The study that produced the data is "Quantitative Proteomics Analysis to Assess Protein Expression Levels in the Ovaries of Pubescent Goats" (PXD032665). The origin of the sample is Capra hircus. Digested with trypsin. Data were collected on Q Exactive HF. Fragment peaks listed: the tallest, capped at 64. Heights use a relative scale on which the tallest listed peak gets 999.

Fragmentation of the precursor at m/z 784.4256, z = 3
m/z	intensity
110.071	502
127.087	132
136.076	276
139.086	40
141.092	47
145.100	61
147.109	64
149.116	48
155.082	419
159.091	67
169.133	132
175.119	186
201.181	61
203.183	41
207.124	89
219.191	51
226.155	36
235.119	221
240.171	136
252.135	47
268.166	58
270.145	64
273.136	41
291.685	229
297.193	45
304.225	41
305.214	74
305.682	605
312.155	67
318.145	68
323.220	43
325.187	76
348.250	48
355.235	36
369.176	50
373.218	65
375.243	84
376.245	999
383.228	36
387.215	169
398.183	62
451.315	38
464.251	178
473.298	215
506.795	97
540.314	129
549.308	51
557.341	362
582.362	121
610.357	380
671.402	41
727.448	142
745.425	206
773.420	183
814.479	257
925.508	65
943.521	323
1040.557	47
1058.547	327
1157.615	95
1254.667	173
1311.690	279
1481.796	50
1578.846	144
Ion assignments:
175.119,y1 +R
557.341,y5
727.448,y7 +GI
814.479,y8 +S
943.521,y9 +E
1058.547,y10 +D
1157.615,y11 +V
1254.667,y12 +P
1311.690,y13 +G
1481.796,y15 +GI
1578.846,y16 +P
376.245,b1 +(itraq8)-A
473.298,b2 +P
610.357,b3 +H
305.682,b3 2+
773.420,b4 +Y
387.215,b4 2+
464.251,b6 2+ +PG
549.308,b8 2+ +IG
540.314,y5-NH3
925.508,y9-H2O
348.250,a1
582.362,a3
745.425,a4
127.087,int PG-CO
155.082,int PG
207.124,int PH-CO
235.119,int PH
252.135,int PTA-H2O
268.166,int PGI
270.145,int PTA
312.155,int PVD
318.145,int YPG
325.187,int PGIG
369.176,int GPVD
383.228,int IPTA
398.183,int PHY
110.071,Imm-H
136.076,Imm-Y
305.214,intact tag
First choice: (itraq8)-APHYPGIGPVDESGIPTAIR (0.99)
Elemental formula: C99[13C]7H167N28[15N]O31; Intensity explained: 83%; Precursor neutral mass: 2350.255 Da